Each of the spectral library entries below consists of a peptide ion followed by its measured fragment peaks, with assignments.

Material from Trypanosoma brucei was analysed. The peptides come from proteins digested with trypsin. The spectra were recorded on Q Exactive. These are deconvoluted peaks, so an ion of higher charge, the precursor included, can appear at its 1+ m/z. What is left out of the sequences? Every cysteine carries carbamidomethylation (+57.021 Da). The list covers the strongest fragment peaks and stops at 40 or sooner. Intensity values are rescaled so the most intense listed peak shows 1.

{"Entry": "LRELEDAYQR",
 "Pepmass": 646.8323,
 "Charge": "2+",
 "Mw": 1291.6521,
 "mz_array": [101.072,110.072,116.071,129.066,129.103,130.087,136.076,147.113,158.093,171.076,175.119,189.087,230.114,253.165,284.162,286.152,375.161,537.279,544.317,608.274,616.784,624.308,652.300,725.353,756.388,759.456,795.436,827.432,859.445,887.518,894.417,974.546,990.490,1023.478,1118.544,1213.549,1230.564,1249.590,1274.636,1292.660],
 "intensity_array": [0.02,0.02,0.02,0.02,0.05,0.02,0.04,0.02,0.01,0.02,0.11,0.02,0.02,0.02,0.02,0.02,0.02,0.09,0.01,0.02,0.04,0.02,0.02,0.01,0.08,0.03,0.02,0.02,0.02,0.02,0.02,0.03,0.02,0.02,0.02,0.02,0.02,0.05,0.05,1.00],
 "assignment": ["Imm-Q","","","","","","Imm-Y","","y1-NH3","","y1","","","b2-NH3","","y2-NH3","","y4","","","","","y5","","b6","","","b7","","","y7","","b8","y8","b9","","","","","precursor"]}
Estimated confidence: 0.99

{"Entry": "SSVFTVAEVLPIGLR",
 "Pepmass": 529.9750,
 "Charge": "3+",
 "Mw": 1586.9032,
 "mz_array": [102.056,120.081,129.103,130.066,130.087,136.076,143.118,147.076,147.113,158.092,159.091,169.134,173.129,175.072,175.119,183.150,186.125,187.071,197.129,201.087,201.125,211.144,231.112,242.114,244.166,256.130,288.203,300.157,330.182,345.225,353.257,355.199,458.309,538.337,555.363,585.303,668.445,768.509,803.388,968.585],
 "intensity_array": [0.06,0.23,0.05,0.02,0.02,0.06,0.02,0.02,0.05,0.02,0.02,0.03,0.07,0.02,0.10,0.07,0.02,0.03,0.02,0.03,0.04,0.03,0.02,0.02,0.02,0.05,0.02,0.02,0.02,0.06,0.02,0.02,0.07,0.02,1.00,0.02,0.12,0.02,0.02,0.02],
 "assignment": ["Imm-E","Imm-F","","","","","","a2","","y1-NH3","","","internal-TV-CO","b2","y1","internal-LP-CO","","","","internal-AE","internal-TV","internal-LP","","","","b3-H2O","y2","internal-VAE","","y3","","","y4","y5-NH3","y5","","y6","","b8-H2O",""]}
Estimated confidence: 0.99

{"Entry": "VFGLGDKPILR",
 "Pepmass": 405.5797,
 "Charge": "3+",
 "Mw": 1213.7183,
 "mz_array": [110.072,120.081,129.103,130.087,136.076,143.118,147.113,149.024,157.134,171.113,175.119,183.113,201.124,202.108,205.097,210.025,219.150,229.118,230.077,233.165,234.124,288.204,317.218,485.795,498.341,539.289,549.322,551.318,613.379,626.435,726.463,798.484,873.532,911.571,933.550,968.590,987.572,1085.576,1102.601,1115.662],
 "intensity_array": [0.07,1.00,0.41,0.13,0.12,0.22,0.16,0.07,0.08,0.08,0.21,0.10,0.12,0.05,0.07,0.05,0.30,0.06,0.16,0.13,0.09,0.05,0.05,0.05,0.58,0.22,0.05,0.07,0.30,0.32,0.26,0.49,0.19,0.12,0.07,0.54,0.11,0.09,0.23,0.31],
 "assignment": ["","Imm-F","","","","internal-GL-CO","","","","internal-GL","y1","","","","internal-FG","","a2","","","","","y2","","","y4","","","","","y5","","y7","","y8","","y9","","","","y10"]}
Estimated confidence: 0.99